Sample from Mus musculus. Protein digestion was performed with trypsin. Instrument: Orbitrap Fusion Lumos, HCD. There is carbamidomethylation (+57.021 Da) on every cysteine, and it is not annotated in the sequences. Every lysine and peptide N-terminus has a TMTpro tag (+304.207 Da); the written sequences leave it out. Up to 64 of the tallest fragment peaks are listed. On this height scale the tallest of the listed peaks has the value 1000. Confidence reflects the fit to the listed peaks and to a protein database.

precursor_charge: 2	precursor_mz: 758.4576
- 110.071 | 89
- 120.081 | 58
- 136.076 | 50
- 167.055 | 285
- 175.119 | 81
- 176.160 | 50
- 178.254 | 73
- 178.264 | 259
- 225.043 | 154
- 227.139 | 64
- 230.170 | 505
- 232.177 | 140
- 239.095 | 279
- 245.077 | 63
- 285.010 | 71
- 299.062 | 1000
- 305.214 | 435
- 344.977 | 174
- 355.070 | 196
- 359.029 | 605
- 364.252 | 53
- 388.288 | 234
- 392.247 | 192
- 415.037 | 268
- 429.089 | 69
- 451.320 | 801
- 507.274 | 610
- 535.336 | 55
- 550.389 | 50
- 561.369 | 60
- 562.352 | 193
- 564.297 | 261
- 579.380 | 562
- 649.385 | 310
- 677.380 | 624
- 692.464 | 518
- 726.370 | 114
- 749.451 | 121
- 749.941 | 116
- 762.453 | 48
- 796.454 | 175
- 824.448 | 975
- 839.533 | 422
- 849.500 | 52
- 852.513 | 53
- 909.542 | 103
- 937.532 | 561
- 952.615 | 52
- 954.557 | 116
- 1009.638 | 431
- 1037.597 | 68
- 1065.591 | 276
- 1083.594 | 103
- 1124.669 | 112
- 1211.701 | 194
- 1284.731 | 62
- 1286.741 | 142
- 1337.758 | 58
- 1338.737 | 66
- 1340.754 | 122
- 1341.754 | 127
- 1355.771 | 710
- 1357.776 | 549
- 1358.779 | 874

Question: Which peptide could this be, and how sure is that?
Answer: SDGLFLQK
Confidence: secure, 99%
Also possible: none found

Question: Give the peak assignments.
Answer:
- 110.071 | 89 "unknown"
- 120.081 | 58 "imm F"
- 136.076 | 50 "unknown"
- 167.055 | 285 "unknown"
- 175.119 | 81 "unknown"
- 176.160 | 50 "unknown"
- 178.254 | 73 "unknown"
- 178.264 | 259 "unknown"
- 225.043 | 154 "unknown"
- 227.139 | 64 "unknown"
- 230.170 | 505 "unknown"
- 232.177 | 140 "unknown"
- 239.095 | 279 "unknown"
- 245.077 | 63 "unknown"
- 285.010 | 71 "unknown"
- 299.062 | 1000 "unknown"
- 305.214 | 435 "whole tag"
- 344.977 | 174 "unknown"
- 355.070 | 196 "unknown"
- 359.029 | 605 "unknown"
- 364.252 | 53 "a1"
- 388.288 | 234 "unknown"
- 392.247 | 192 "b1"
- 415.037 | 268 "unknown"
- 429.089 | 69 "unknown"
- 451.320 | 801 "y1"
- 507.274 | 610 "b2"
- 535.336 | 55 "unknown"
- 550.389 | 50 "unknown"
- 561.369 | 60 "y2-H2O"
- 562.352 | 193 "y2-NH3"
- 564.297 | 261 "b3"
- 579.380 | 562 "y2"
- 649.385 | 310 "a4"
- 677.380 | 624 "b4"
- 692.464 | 518 "y3"
- 726.370 | 114 "unknown"
- 749.451 | 121 "precursor-H2O++"
- 749.941 | 116 "precursor-NH3++"
- 762.453 | 48 "unknown"
- 796.454 | 175 "a5"
- 824.448 | 975 "b5"
- 839.533 | 422 "y4"
- 849.500 | 52 "unknown"
- 852.513 | 53 "unknown"
- 909.542 | 103 "a6"
- 937.532 | 561 "b6"
- 952.615 | 52 "y5"
- 954.557 | 116 "unknown"
- 1009.638 | 431 "y6"
- 1037.597 | 68 "a7"
- 1065.591 | 276 "b7"
- 1083.594 | 103 "unknown"
- 1124.669 | 112 "y7"
- 1211.701 | 194 "unknown"
- 1284.731 | 62 "unknown"
- 1286.741 | 142 "unknown"
- 1337.758 | 58 "unknown"
- 1338.737 | 66 "unknown"
- 1340.754 | 122 "unknown"
- 1341.754 | 127 "unknown"
- 1355.771 | 710 "unknown"
- 1357.776 | 549 "unknown"
- 1358.779 | 874 "unknown"

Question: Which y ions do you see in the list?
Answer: y1, y2, y3, y4, y5, y6 and y7.

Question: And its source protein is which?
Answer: Isocitrate dehydrogenase [NAD] subunit alpha, mitochondrial (Idh3a, Q9D6R2), residues 207 to 214.

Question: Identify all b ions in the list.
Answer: b1, b2, b3, b4, b5, b6 and b7.

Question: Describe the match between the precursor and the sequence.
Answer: Since the calculated m/z is 758.4550, the error works out to +3.5 ppm.